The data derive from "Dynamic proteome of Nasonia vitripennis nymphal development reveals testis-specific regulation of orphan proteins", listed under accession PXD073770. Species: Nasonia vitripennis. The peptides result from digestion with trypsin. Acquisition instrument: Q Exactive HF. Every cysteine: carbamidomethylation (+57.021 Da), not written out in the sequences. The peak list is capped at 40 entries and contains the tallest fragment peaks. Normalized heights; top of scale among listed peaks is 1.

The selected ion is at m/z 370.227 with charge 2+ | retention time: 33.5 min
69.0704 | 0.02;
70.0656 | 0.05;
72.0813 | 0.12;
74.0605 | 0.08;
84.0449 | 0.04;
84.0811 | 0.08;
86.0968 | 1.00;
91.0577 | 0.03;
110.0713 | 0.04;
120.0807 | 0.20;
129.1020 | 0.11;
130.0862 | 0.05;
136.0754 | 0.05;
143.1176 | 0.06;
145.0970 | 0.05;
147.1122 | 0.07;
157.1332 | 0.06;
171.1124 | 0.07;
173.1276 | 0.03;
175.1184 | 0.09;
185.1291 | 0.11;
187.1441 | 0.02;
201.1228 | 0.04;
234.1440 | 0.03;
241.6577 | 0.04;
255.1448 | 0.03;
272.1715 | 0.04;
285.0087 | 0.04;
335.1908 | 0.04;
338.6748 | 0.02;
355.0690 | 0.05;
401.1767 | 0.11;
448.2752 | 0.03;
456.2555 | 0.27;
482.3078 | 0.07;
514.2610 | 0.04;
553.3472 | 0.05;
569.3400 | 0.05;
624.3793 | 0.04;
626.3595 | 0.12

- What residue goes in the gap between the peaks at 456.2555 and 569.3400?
  Subtraction gives 113.0845, which matches the residue mass of leucine or isoleucine (L/I) (113.0841).

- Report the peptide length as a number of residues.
  A total of 7 residues.

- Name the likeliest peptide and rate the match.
  LGISPPR (prob. 0.99)

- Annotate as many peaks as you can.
  175.1184: y1
272.1715: y2
456.2555: y4
569.3400: y5
626.3595: y6
171.1124: b2
255.1448: y2-NH3
143.1176: a2
173.1276: internal IS-CO
201.1228: internal IS
70.0656: immonium P
86.0968: immonium L/I
Likely also present: REDLFITSK, charge 3, m/z 370.20; its peaks: y1 147.1122, y2 234.1440, y3 335.1908, b3 401.1767, y4 448.2752, b4 514.2610